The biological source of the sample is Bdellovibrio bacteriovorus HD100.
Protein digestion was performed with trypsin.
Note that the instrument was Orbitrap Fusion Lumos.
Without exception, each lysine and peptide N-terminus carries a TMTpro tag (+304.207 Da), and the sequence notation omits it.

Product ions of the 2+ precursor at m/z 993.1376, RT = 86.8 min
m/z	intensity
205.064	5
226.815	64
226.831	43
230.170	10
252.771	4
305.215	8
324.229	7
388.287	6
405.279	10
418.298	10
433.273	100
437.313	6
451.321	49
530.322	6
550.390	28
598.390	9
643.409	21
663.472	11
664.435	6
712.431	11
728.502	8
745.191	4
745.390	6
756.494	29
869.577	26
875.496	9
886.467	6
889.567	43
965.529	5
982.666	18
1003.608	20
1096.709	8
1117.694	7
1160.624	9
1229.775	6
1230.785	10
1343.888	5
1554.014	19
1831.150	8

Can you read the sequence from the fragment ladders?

The neutral mass is 1984.261 Da for the 2+ precursor at m/z 993.1376.

y-ion ladder, read starting at the C-terminus, from H2O plus a proton (19.018):
y1 451.321: +432.303 = K(+304.21)
y2 550.390: +99.069 = V
y3 663.472: +113.082 = L/I
y5 889.567: +226.095 = a gap (could be E + P, in either order)
y6 1003.608: +114.041 = N
y8 1229.775: +226.167 = a mass that would fit L/I + L/I
Going from the last y ion to the whole peptide (MH+): 755.49 = an unresolved gap

b ladder (N-terminus first), start = proton (1.007):
b1 433.273: +432.266 = Q with the terminal +304.21
b2 530.322: +97.049 = P
b3 643.409: +113.087 = L/I
b4 756.494: +113.085 = L/I
b5 869.577: +113.083 = L/I
b6 982.666: +113.089 = L/I
b7 1096.709: +114.043 = N

Reading, N- to C-terminus: QPLLLLN(226.095 Da)LVK (unresolved stretches are given as masses). I and L are not distinguished.

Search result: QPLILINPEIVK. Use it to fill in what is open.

- PE: calculated 226.095, observed 226.095
Total: 1984.258 Da calculated, 1984.261 Da from the precursor.

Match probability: 99%
Fragment assignments: 305.215: whole tag | 324.229: int. PLI | 405.279: a1 | 433.273: b1 | 437.313: int. PLIL | 451.321: y1 | 530.322: b2 | 550.390: y2 | 643.409: b3 | 663.472: y3 | 664.435: int. PLILIN | 728.502: a4 | 756.494: b4 | 869.577: b5 | 889.567: y5 | 982.666: b6 | 1003.608: y6 | 1096.709: b7 | 1229.775: y8